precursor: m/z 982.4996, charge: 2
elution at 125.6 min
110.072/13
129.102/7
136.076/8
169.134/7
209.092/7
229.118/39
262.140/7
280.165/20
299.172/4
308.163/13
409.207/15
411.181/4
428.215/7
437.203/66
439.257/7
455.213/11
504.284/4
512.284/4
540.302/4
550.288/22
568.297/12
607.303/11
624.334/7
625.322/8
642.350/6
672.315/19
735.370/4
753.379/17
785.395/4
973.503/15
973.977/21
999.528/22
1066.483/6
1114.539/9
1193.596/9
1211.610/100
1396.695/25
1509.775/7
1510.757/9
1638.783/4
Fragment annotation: [(262.140, "y2"), (512.284, "y4"), (672.315, "y5"), (785.395, "y6"), (999.528, "y8"), (1114.539, "y9"), (1211.610, "y10"), (1396.695, "y12"), (1509.775, "y13"), (455.213, "b4"), (568.297, "b5"), (625.322, "b6"), (753.379, "b7"), (129.102, "y1-H2O"), (1193.596, "y10-H2O"), (209.092, "b2-H2O"), (308.163, "b3-H2O"), (437.203, "b4-H2O"), (550.288, "b5-H2O"), (607.303, "b6-H2O"), (735.370, "b7-H2O"), (540.302, "a5"), (973.503, "p-H2O++"), (973.977, "p-NH3++"), (229.118, "int. VE"), (299.172, "int. LGQ"), (411.181, "int. IC[+57.0215]H"), (428.215, "int. ELGQ"), (439.257, "int. PVEL"), (624.334, "int. PVELGQ"), (110.072, "imm. H")]
Call: EPVELGQPN[+0.9840]TLIC[+57.0215]HIDK (prob. 0.99)
Intensity explained: 86%
Measured neutral mass: 1962.985 Da
Order not fixed by the main ion series: E1-E4, T10-L11, H14-I15, D16-K17

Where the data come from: The sample was prepared from Homo sapiens. The sample: material: formalin-fixed paraffin-embedded tumor tissue; clinical group: diffuse large B-cell lymphoma; mixed: patient tumor and super-SILAC cell line standard; extract: tryptic peptides, strong anion exchange fractionation. Digestion: trypsin. For these spectra the fragmentation method was HCD.